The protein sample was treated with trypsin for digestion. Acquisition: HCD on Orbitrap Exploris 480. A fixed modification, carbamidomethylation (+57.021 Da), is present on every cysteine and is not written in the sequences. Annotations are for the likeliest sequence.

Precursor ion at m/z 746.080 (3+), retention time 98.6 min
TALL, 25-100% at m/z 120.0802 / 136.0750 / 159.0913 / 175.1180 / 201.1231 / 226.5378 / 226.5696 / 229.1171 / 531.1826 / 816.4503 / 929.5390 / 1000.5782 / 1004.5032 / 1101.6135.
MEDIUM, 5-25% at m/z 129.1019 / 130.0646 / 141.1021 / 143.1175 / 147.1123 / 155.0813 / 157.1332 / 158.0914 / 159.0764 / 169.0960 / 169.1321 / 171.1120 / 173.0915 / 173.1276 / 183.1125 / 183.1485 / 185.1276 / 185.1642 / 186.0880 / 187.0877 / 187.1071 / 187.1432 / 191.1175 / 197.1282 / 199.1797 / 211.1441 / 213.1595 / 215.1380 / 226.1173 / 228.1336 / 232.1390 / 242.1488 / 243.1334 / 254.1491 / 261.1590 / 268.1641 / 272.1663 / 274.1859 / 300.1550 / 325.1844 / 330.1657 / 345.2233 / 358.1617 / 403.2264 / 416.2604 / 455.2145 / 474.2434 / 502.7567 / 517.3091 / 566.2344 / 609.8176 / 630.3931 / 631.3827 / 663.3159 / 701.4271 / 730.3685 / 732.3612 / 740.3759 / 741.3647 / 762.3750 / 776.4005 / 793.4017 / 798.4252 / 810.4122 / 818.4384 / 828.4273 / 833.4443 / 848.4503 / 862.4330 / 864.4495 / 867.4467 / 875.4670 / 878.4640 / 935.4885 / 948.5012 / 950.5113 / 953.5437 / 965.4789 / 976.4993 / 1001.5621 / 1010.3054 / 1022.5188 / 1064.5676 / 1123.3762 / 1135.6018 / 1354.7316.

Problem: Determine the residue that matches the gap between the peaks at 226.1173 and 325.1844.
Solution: The interval measures 99.0671 and matches valine (V), residue mass 99.0684.

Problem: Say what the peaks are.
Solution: 158.0914: y1-NH3; 175.1180: y1; 226.1173: b2; 232.1390: y2; 242.1488: internal-AIG; 300.1550: internal-AID; 325.1844: b3; 345.2233: y3; 358.1617: internal-VEE; 416.2604: y4; 455.2145: internal-PVEE; 517.3091: y5; 566.2344: b5-NH3; 630.3931: y6; 701.4271: y7; 793.4017: b7; 816.4503: y8; 864.4495: b8; 929.5390: y9; 965.4789: b9; 1000.5782: y10; 1004.5032: b10-H2O; 1022.5188: b10; 1101.6135: y11; 1135.6018: b11

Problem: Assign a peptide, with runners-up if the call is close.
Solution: QPVEEPLATGITAIDALTAIGR
How sure: near certain

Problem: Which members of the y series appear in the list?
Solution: y1, y2, y3, y4, y5, y6, y7, y8, y9, y10 and y11.

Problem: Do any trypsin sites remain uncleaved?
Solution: No missed sites.

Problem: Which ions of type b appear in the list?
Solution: b2, b3, b7, b8, b9, b10 and b11.

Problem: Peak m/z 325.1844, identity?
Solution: Peak m/z 325.1844 -> b3: the first 3 residues (QPV), charge 1+.